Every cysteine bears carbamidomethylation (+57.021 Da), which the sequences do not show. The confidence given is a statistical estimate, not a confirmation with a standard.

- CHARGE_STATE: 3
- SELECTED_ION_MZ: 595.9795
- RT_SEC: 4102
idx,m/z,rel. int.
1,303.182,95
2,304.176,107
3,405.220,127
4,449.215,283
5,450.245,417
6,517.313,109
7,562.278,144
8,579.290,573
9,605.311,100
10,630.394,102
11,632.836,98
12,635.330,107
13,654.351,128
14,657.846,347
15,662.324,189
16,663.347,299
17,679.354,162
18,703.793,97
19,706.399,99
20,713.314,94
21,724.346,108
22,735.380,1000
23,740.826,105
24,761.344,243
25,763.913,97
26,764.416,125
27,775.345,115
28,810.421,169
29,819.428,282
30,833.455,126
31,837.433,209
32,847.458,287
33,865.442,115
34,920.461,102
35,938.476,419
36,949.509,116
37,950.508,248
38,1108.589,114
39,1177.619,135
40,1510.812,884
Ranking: {"FQPVHDLTIGVEFGAR": 0.99}
Modifications: none
Calculated monoisotopic mass: 1784.9210 Da
Mass error: -2.4 ppm
Matched intensity: 62%
Bonds covered: 11 of 15
Precursor neutral mass: 1784.917 Da
Fragment ions:
735.38 y7
1510.81 y14
579.29 y5
938.48 b8
450.25 y4
657.85 y12^2
663.35 internal-PVHDLT
449.22 internal-PVHD
819.43 b7-18
837.43 b7
1177.62 y11
949.51 y9
1108.59 b10
724.35 b6
920.46 b8-18
303.18 y3

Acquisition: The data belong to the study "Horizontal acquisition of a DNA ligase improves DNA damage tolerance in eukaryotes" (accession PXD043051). Organism: Adineta vaga. The sample: material: whole animal soluble protein extract. Enzyme: trypsin. The instrument in this experiment was timsTOF Pro.